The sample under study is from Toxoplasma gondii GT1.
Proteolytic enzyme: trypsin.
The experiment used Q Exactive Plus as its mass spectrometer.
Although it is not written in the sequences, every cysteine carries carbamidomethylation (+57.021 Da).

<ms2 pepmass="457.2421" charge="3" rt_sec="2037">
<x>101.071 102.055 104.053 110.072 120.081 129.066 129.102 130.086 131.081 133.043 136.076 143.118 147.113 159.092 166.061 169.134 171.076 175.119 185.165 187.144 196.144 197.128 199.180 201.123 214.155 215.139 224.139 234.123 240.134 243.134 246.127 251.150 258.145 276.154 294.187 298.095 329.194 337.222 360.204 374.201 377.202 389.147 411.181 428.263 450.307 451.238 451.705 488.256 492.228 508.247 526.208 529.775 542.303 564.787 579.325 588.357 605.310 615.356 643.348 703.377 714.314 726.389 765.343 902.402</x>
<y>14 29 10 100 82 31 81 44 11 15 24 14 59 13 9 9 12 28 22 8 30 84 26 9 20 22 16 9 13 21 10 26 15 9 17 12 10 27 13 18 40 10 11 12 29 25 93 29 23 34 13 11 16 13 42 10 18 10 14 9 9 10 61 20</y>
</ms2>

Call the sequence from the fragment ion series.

Precursor at m/z 457.2421 and 3+, hence neutral mass 1368.704 Da.

y ions in order from the C-terminus, measured from water plus a proton (19.018):
y1 147.113: +128.095 = K
y2 276.154: +129.041 = E
y3 377.202: +101.048 = T
y4 492.228: +115.026 = D
y5 605.310: +113.082 = L/I
y6 765.343: +160.033 = C(+57.02)
y7 902.402: +137.059 = H
Going from the last y ion to the whole peptide (MH+): 467.31 = residues left unassigned

Together the steps give <467.31>HCLDTEK, with each open stretch written as its mass. L is written for L/I.

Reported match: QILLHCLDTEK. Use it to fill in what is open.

Gap 467.31 -> QILL (467.311)
Peptide mass: 1368.707 Da (calculated).

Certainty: confident, 99%
Peak annotations: 147.113 (y(1)); 276.154 (y(2)); 377.202 (y(3)); 492.228 (y(4)); 605.310 (y(5)); 765.343 (y(6)); 902.402 (y(7)); 451.705 (y(7)(2+)); 508.247 (y(8)(2+)); 564.787 (y(9)(2+)); 129.102 (y(1)-H2O); 130.086 (y(1)-NH3); 258.145 (y(2)-H2O); 224.139 (b(2)-H2O); 337.222 (b(3)-H2O); 450.307 (b(4)-H2O); 294.187 (b(5)-H2O(2+)); 374.201 (b(6)-H2O(2+)); 488.256 (b(8)-H2O(2+)); 101.071 (a(1)); 214.155 (a(2)); 451.238 (p-H2O(3+)); 251.150 (int(LH)); 298.095 (int(HC)); 389.147 (int(CLD)); 411.181 (int(LHC)); 526.208 (int(HCLD)); 102.055 (Imm-E); 110.072 (Imm-H); 133.043 (Imm-C(cam))